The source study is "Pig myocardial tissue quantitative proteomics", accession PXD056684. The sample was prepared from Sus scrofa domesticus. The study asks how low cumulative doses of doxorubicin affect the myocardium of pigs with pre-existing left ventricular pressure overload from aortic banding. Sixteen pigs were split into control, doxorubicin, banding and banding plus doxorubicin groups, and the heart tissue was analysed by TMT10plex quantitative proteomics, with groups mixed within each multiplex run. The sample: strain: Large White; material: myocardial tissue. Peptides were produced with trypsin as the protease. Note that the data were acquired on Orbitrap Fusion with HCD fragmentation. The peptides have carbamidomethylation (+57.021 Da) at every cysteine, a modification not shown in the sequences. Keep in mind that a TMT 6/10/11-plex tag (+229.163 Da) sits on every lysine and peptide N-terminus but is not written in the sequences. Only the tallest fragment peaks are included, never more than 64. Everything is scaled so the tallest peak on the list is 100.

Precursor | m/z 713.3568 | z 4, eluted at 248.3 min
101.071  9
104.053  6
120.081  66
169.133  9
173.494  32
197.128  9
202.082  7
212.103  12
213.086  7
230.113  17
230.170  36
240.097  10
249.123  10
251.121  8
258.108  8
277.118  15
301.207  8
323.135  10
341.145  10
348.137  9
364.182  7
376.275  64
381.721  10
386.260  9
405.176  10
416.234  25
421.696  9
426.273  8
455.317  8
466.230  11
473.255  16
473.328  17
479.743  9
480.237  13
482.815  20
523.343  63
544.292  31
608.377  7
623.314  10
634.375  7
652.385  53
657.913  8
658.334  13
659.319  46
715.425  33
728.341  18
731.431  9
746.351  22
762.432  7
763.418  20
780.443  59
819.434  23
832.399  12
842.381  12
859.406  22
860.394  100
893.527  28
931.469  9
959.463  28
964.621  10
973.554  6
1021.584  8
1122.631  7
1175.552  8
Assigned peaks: 376.275 y1 | 523.343 y2 | 652.385 y3 | 780.443 y4 | 893.527 y5 | 1021.584 y6 | 1122.631 y7 | 301.207 b1 | 416.234 b2 | 473.255 b3 | 544.292 b4 | 659.319 b5 | 746.351 b6 | 860.394 b7 | 959.463 b8 | 634.375 y3-H2O | 762.432 y4-H2O | 763.418 y4-NH3 | 381.721 y4-H2O++ | 728.341 b6-H2O | 842.381 b7-H2O | 1175.552 b10-H2O | 832.399 a7 | 931.469 a8 | 202.082 int SN | 212.103 int QT-H2O | 230.113 int QT | 240.097 int EQ-H2O | 249.123 int FE-CO | 258.108 int EQ | 277.118 int FE | 405.176 int FEQ | 101.071 imm Q | 104.053 imm M | 120.081 imm F | 230.170 intact tag
ID: ADGAN(+0.98)SNVFSMFEQTQIQEFK
Estimated confidence: very high
Precursor error: +1.2 ppm
Backbone bonds with an ion: 15 of 20
From protein: MYL2 (MYL2, Q8MHY0)
Position in protein: 10-30
Taxon: Sus scrofa
Precursor neutral mass: 2849.398 Da